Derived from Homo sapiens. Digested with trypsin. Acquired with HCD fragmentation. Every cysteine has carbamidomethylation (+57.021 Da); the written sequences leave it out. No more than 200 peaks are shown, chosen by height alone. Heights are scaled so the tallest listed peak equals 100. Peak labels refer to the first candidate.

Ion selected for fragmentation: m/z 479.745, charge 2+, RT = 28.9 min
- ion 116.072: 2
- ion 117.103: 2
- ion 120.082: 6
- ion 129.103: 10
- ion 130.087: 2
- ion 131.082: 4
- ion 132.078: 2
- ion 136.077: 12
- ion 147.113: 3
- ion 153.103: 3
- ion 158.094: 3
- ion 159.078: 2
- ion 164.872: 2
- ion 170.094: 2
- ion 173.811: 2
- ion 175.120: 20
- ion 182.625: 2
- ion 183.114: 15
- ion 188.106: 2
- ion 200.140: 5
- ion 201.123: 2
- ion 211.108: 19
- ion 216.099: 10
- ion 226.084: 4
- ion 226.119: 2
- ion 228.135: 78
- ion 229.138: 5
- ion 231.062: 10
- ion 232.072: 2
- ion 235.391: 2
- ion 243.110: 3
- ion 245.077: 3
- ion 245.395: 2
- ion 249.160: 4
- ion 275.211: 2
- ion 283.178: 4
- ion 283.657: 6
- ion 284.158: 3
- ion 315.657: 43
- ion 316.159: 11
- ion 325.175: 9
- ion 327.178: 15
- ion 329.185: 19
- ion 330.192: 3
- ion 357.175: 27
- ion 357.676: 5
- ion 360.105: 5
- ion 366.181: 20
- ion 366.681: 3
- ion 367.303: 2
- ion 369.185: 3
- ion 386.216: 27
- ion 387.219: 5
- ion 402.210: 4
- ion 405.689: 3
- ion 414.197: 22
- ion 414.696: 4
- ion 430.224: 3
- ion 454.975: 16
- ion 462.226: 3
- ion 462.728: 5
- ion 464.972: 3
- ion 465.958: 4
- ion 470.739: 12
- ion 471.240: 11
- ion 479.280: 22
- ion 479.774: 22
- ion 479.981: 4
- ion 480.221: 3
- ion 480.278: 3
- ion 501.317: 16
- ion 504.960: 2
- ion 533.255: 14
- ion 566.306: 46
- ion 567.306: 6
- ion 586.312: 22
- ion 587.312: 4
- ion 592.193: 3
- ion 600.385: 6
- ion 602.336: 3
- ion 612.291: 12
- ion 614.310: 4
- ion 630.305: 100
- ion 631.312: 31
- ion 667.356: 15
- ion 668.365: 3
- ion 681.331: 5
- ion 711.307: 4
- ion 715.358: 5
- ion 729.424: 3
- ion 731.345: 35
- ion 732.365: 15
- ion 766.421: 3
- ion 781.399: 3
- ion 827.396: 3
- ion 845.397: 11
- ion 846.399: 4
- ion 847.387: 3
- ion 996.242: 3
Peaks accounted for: 175.120 (y1 +R); 386.216 (y4 +GPG); 533.255 (y5 +M[Oxidation]); 630.305 (y6 +P); 315.657 (y6^2); 366.181 (y7^2 +T); 845.397 (y8 +N); 228.135 (b2 +LN); 329.185 (b3 +T); 158.094 (y1-NH3); 566.306 (y6-CH4SO); 283.657 (y6-CH4SO^2); 667.356 (y7-CH4SO); 357.175 (y7-H2O^2); 781.399 (y8-CH4SO); 414.197 (y8-H2O^2); 211.108 (b2-NH3); 200.140 (a2); 470.739 (prec-H2O^2); 216.099 (internal-NT); 229.138 (b2 M+1); 284.158 (y6-CH4SO^2 M+1); 316.159 (y6^2 M+1); 330.192 (b3 M+1); 357.676 (y7-H2O^2 M+1); 366.681 (y7^2 M+1); 387.219 (y4 M+1); 414.696 (y8-H2O^2 M+1); 471.240 (prec-H2O^2 M+1); 567.306 (y6-CH4SO M+1); 631.312 (y6 M+1); 668.365 (y7-CH4SO M+1); 846.399 (y8 M+1)
Interpretation: LNTPM[Oxidation]GPGR, firm, 99%
PTMs: oxidation on M5 | Chemical formula: C39H67N13O13S | Protein match: Galectin-8 (LGALS8, O00214) | Protein's organism: Homo sapiens